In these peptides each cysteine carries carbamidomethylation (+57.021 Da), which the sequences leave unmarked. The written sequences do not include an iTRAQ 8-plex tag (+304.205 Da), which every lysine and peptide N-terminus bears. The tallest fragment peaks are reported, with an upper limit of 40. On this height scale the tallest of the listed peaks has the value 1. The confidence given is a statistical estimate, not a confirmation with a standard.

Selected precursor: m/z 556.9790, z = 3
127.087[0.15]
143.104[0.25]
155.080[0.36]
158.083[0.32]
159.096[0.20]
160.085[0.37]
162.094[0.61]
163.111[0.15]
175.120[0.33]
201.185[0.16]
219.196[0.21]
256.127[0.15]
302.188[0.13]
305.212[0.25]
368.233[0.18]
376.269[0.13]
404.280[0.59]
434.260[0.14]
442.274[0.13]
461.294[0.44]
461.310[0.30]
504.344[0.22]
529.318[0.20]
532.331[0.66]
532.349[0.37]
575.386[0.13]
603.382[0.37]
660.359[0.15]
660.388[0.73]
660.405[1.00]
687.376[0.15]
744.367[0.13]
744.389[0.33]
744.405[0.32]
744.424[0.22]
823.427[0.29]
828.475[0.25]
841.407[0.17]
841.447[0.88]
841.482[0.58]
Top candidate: VGAAGPAPGTGSGPLR - high
Modifications: only the fixed ones
Molecular formula: C65[13C]7H121N22[15N]O22
Monoisotopic mass: 1667.9262 Da
Precursor mass error: -6.6 ppm
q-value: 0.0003
Protein: HECT domain E3 ubiquitin protein ligase 3 (HECTD3, A0ABI7ZUM2)
Position in protein: 75-90
Taxon: Felis catus
Residues the ladder does not order: P6-A7, T10-G11, G13-L15
Annotated peaks: {"127.087": "internal GP-CO", "155.080": "internal GP", "175.120": "y1", "305.212": "cleaved tag", "368.233": "y3-NH3", "404.280": "b1", "442.274": "y4", "461.310": "b2", "504.344": "a3", "529.318": "y5", "532.331": "b3", "575.386": "a4", "603.382": "b4", "660.405": "b5", "687.376": "y7", "744.405": "y8", "823.427": "y9-H2O", "828.475": "b7", "841.447": "y9"}

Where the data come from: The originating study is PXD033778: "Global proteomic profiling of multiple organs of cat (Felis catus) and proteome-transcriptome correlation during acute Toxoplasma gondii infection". Species: Felis catus. The enzyme used for digestion was trypsin. Data acquired on TripleTOF 5600.